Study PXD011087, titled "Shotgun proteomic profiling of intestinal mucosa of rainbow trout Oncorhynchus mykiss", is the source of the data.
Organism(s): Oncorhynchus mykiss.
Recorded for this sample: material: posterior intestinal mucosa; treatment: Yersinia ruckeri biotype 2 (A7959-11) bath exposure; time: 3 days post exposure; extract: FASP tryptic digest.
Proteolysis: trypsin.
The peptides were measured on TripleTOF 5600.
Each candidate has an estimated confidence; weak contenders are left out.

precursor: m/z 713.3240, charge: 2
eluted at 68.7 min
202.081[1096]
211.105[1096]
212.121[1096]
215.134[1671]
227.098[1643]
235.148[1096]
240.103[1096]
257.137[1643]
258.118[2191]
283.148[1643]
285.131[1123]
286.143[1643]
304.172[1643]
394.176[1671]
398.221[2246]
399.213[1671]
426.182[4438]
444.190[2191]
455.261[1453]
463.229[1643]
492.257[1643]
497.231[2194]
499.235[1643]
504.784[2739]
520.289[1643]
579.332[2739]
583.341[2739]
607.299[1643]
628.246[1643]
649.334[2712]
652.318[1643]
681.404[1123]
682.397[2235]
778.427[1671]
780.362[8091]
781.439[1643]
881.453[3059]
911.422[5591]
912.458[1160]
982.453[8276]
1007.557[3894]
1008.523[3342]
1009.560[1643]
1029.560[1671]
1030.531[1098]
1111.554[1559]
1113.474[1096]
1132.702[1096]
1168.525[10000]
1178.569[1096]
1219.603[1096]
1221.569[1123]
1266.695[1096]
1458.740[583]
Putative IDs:
* EQWAMMETMIR 99%
Elemental formula: C60H96N16O18S3
Calculated monoisotopic mass: 1424.6251 Da
Matched intensity: 37%
Cleavages seen: 6 of 10
Marked peaks:
m/z 520.289: y4+
m/z 649.334: y5+ +E
m/z 780.362: y6+ +M
m/z 911.422: y7+ +M
m/z 982.453: y8+ +A
m/z 1168.525: y9+ +W
m/z 444.190: b3+ +EQW
m/z 426.182: b3-H2O+
m/z 628.246: b5-H2O+